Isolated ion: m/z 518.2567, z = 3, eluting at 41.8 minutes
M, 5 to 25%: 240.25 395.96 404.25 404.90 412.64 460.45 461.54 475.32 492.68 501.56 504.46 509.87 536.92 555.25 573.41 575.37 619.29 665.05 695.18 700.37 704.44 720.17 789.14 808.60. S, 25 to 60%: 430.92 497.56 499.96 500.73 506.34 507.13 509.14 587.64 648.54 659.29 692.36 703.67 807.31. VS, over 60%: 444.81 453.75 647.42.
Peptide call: FQEEADSVSQTLAK
Match confidence: probable
Chemical formula: C66H105N17O26
Calculated mass: 1551.7417 Da
Mass error: +4.2 ppm
Intensity explained: 41%
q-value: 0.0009
Organism: Homo sapiens
Precursor neutral mass: 1551.748 Da
Order not shown by the fragments: F1-D6, Q10-K14
Annotation:
404.25: b_7++
444.81: b_8-H2O++
453.75: b_8++
497.56: b_9++
647.42: y_6
648.54: y_6 isotope
659.29: b_12-H2O++
703.67: y_13++ or b_13++
720.17: b_6
807.31: b_7

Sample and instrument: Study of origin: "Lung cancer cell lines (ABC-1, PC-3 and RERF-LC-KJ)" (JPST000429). Sample origin: Homo sapiens. Sample details: strain: ABC-1; material: cells; health: lung adenocarcinoma. The protease here was trypsin. MS2 spectra: CID, acquired on LTQ Orbitrap. Fragments were measured at unit resolution, so match them within 0.5 m/z.